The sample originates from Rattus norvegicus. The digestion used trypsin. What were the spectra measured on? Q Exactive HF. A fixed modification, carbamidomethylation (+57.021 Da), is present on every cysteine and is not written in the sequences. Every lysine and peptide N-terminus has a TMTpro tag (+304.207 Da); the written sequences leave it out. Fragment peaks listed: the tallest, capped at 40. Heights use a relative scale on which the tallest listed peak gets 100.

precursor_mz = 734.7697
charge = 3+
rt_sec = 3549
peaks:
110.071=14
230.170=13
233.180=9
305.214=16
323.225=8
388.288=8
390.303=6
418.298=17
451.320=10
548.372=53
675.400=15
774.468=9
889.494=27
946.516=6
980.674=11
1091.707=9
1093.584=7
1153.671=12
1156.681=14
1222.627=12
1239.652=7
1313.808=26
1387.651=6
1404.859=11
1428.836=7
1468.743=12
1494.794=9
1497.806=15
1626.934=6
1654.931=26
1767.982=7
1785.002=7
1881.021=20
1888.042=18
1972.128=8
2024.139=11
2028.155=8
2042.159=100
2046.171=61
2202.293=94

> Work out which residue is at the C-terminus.
K = lysine.

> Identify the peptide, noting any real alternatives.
{"LQEVDGFEKPK": "99%"}

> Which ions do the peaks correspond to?
- intact tag, 305.21
- a1, 390.30
- b1, 418.30
- y1, 451.32
- y2, 548.37
- b3, 675.40
- b4, 774.47
- b5, 889.49
- b6, 946.52
- y3, 980.67
- y4-H2O, 1091.71
- b7, 1093.58
- b8, 1222.63
- y6, 1313.81
- y7, 1428.84
- a9, 1626.93
- b9, 1654.93
- y10-NH3, 1767.98
- y10, 1785.00
- precursor, 2202.29

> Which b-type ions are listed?
b1, b3, b4, b5, b6, b7, b8 and b9.

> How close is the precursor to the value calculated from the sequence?
Calculation gives m/z 734.7699, hence an error of -0.2 ppm.